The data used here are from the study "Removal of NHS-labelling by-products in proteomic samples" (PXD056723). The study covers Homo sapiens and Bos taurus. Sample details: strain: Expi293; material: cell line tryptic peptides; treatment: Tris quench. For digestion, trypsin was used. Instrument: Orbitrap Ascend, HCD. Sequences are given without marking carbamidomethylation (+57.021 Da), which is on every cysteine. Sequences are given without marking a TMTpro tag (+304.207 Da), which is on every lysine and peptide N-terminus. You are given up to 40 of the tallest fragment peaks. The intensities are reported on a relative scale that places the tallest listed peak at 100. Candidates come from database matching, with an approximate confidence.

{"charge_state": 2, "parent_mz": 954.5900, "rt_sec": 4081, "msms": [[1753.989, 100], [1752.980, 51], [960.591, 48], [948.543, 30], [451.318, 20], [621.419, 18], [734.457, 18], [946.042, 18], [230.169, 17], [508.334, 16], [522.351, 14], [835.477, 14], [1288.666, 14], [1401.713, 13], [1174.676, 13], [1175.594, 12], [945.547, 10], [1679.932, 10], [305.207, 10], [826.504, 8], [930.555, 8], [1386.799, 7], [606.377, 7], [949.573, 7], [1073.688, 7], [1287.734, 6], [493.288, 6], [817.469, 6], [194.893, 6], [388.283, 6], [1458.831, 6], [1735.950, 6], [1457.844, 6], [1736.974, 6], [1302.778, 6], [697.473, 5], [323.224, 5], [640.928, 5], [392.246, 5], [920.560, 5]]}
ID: STLQTLPEIVAK (highly likely)
PTMs: only the fixed ones
Chemical formula: C74[13C]14H152N16[15N]4O25
Calculated mass: 1907.1589 Da
Error: +3.5 ppm
Matched intensity: 39%
Cleavages seen: 9 of 11
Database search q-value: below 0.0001
Order not fixed by the main ion series: Q4-T5, P7-E8
Assigned peaks: {"y1": 451.318, "y2": 522.351, "y3": 621.419, "y6": 960.591, "y7": 1073.688, "y9": 1302.778, "b1": 392.246, "b2": 493.288, "b3": 606.377, "b5": 835.477, "b6": 948.543, "b8": 1174.676, "b9": 1287.734, "b10": 1386.799, "b11": 1457.844, "b5-H2O": 817.469, "b6-H2O": 930.555, "a6": 920.560}